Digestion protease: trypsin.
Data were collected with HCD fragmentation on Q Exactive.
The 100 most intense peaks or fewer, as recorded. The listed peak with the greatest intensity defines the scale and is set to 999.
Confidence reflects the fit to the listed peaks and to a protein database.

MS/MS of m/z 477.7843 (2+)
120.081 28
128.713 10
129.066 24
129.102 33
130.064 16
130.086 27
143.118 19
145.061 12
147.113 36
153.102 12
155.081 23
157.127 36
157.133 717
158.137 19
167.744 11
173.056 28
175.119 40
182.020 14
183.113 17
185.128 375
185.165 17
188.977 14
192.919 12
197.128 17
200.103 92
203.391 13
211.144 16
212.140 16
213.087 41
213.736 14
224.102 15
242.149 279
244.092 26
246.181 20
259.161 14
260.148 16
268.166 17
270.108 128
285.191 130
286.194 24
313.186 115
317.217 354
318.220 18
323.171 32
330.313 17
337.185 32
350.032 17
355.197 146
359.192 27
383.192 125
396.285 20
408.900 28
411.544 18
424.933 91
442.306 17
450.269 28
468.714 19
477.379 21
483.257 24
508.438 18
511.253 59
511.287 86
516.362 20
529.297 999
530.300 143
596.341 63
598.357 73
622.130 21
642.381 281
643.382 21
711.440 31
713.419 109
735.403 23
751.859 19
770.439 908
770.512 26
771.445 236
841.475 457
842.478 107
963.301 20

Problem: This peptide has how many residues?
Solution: 10 residues.

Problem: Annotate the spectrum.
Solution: 147.11 (y1); 317.22 (y3); 529.30 (y5); 642.38 (y6); 713.42 (y7); 770.44 (y8); 841.48 (y9); 185.13 (b2); 242.15 (b3); 313.19 (b4); 129.10 (y1-H2O); 130.09 (y1-NH3); 511.29 (y5-H2O); 157.13 (a2); 285.19 (a4); 129.07 (internal-AG); 145.06 (internal-DG-CO); 173.06 (internal-DG); 200.10 (internal-AGA); 211.14 (internal-LP); 213.09 (internal-PD); 270.11 (internal-PDG); 383.19 (internal-LPDG); 158.14 (a2 M+1); 286.19 (a4 M+1); 318.22 (y3 M+1); 530.30 (y5 M+1); 643.38 (y6 M+1); 771.45 (y8 M+1); 842.48 (y9 M+1)

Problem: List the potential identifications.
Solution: LAGALPDGLK (confidence 0.99)

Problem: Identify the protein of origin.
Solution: Ubiquinone biosynthesis accessory factor UbiK (ubiK, A0A2K8U3E3), residues 14 to 23.